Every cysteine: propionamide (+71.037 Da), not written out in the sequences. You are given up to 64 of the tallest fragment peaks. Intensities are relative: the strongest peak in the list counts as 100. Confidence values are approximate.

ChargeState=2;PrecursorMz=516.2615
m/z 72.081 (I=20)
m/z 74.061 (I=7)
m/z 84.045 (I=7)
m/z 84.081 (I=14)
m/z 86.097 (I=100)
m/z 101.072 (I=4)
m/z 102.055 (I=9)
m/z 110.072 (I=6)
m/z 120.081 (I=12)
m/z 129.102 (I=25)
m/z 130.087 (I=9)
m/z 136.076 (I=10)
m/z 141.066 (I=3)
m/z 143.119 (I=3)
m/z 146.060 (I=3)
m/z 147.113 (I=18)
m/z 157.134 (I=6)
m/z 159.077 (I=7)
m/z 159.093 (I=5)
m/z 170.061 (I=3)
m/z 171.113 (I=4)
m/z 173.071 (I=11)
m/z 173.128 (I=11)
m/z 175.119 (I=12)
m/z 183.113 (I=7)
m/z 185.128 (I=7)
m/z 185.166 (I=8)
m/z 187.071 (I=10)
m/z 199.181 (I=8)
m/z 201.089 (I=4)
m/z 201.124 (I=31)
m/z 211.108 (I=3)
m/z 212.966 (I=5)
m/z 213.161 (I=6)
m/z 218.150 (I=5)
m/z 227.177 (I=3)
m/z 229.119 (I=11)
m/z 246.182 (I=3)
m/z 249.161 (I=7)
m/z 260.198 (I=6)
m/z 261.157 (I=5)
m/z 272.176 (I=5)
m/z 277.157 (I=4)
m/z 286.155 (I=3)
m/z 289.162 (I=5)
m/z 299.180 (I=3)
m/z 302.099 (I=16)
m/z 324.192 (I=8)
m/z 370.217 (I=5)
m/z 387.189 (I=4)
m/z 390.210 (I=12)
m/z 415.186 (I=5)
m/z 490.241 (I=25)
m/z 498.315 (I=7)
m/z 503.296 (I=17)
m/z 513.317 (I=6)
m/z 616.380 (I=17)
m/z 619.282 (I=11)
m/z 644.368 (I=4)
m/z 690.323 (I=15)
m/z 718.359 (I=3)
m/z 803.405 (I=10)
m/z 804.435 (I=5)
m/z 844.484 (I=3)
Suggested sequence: EVLAEPW[+31.9898]R (90%)
Bond coverage: 5 of 7; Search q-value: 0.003; Source protein: Carnitine O-palmitoyltransferase 1, muscle isoform (CPT1A, A0A3Q1M507); Residues: 676-683; Precursor neutral mass: 1030.508 Da
Explained peaks: 86.097 (imm(L/I)); 201.124 (a2); 490.241 (y3); 72.081 (imm(V)); 690.323 (y5); 175.119 (y1); 619.282 (y4); 229.119 (b2); 803.405 (y6); 102.055 (a1); 185.166 (int VL-CO); 324.192 (b3-H2O); 84.045 (imm(E-H2O)); 185.128 (int LA); 157.134 (int LA-CO); 213.161 (int VL); 159.093 (imm(W)); 201.089 (int AE); 211.108 (b2-H2O)

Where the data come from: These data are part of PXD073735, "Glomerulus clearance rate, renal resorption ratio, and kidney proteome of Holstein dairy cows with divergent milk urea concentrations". This sample is of Bos taurus origin. The proteins were cleaved with trypsin. The experiment used Q Exactive HF as its mass spectrometer.